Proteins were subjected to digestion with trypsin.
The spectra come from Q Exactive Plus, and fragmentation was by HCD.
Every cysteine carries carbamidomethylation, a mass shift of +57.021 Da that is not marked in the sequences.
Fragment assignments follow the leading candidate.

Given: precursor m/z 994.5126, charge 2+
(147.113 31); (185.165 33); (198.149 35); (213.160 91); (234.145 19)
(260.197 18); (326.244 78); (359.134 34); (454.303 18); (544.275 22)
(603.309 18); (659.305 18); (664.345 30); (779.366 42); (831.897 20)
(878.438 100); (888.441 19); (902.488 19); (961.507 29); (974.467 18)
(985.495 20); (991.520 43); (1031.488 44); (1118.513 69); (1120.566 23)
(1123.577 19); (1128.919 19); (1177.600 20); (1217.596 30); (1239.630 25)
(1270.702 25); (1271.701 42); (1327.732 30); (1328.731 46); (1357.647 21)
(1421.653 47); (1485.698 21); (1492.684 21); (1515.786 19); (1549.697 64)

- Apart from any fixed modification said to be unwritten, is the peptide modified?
  Yes. Modification entry: oxidation on M8.

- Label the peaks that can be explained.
  y1 +K = 147.113 | y2 +S = 234.145 | y4 +FY = 544.275 | y5 +D = 659.305 | y8 +PFA = 974.467 | y9 +G = 1031.488 | y10 +S = 1118.513 | y11 +V = 1217.596 | y13 +GM[+15.9949] = 1421.653 | y14 +A = 1492.684 | y15 +G = 1549.697 | y16 2+ +L = 831.897 | y17 2+ +L = 888.441 | b2 +VL = 213.160 | b3 +L = 326.244 | y13-CH4SO = 1357.647 | y15-CH4SO = 1485.698 | a2 = 185.165

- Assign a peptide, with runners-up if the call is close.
  VLLLGAGM[+15.9949]VSGPFADFYSK (high, 99%)

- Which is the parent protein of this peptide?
  Saccharopine dehydrogenase (NAD(+), L-glutamate-forming) (L5515_012872, A0AAE9ETS5, Caenorhabditis briggsae), residues 493 to 511; it is shared, with other genes numbering 2.

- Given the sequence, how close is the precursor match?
  By calculation the m/z is 994.5135, which means an error of -0.9 ppm.